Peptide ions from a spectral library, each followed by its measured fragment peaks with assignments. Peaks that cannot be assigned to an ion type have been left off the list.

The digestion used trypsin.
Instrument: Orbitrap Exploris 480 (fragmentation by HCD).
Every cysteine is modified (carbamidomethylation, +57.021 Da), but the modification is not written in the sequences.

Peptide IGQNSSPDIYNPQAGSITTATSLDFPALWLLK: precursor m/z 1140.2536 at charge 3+
840.531: 100 y7
1189.544: 90 b11
1102.627: 89 y9
987.600: 72 y8
1403.789: 69 y12
559.358: 56 y4
1302.742: 55 y11
226.118: 52 int. PQ
1215.711: 47 y10
373.279: 45 y3
1075.502: 42 b10
912.440: 41 b9
1172.519: 32 b11-NH3
1676.921: 32 y15
147.112: 31 y1
587.277: 30 b6
569.266: 30 b6-H2O
260.196: 28 y2
1474.825: 28 y13
297.155: 25 int. PQA
895.416: 21 b9-NH3
1575.873: 20 y14
1115.607: 19 y21++
603.274: 19 int. PDIYN
1058.477: 19 b10-NH3
413.212: 19 b4
799.354: 18 b8
354.176: 17 int. PQAG
672.442: 17 y5
581.342: 16 int. PALWL
130.086: 16 y1-NH3
185.091: 13 int. SP
570.250: 13 b6-NH3
441.207: 13 int. PQAGS
500.244: 13 b5
ID confidence: very strong, 99%